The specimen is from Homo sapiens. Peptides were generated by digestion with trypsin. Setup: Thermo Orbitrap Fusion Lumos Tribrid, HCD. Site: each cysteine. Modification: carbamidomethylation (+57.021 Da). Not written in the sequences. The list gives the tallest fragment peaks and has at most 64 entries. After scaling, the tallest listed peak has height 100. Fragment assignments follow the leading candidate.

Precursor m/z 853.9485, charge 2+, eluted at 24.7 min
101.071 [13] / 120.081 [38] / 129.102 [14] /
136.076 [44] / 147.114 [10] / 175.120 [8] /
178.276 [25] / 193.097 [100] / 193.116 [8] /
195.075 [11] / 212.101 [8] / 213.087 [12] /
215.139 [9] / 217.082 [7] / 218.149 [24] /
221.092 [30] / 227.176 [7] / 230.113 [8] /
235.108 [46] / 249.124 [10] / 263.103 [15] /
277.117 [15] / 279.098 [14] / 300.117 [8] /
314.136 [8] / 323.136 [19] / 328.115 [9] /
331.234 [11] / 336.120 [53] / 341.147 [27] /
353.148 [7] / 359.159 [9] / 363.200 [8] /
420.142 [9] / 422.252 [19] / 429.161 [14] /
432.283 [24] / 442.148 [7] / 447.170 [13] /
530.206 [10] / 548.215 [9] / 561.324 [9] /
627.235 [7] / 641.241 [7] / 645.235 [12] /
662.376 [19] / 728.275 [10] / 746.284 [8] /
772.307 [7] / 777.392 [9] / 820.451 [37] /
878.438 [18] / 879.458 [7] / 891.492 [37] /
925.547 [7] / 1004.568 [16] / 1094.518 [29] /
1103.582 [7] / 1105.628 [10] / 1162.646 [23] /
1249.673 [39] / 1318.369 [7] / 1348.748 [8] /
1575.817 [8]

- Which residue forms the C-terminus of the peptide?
  Arginine, i.e. R.

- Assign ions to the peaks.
  Imm-Q = 101.071, y1 = 175.120, int. AGT-18 = 212.101, b2-18 = 213.087, int. AGT = 230.113, b3-18 = 341.147, b3 = 359.159, y3 = 363.200, y6 = 662.376, y8 = 820.451, y9 = 891.492, y10 = 1004.568, y11 = 1105.628, y12 = 1162.646, y13 = 1249.673, y14 = 1348.748

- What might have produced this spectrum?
  ETQVSGTLAGTVTVTSR
Probability: 0.99
Alternatives: n/a

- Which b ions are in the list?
  b3.

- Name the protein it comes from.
  Nectin-2 (NECTIN2, Q92692), residues 206 to 222.

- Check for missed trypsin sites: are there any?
  The peptide contains none.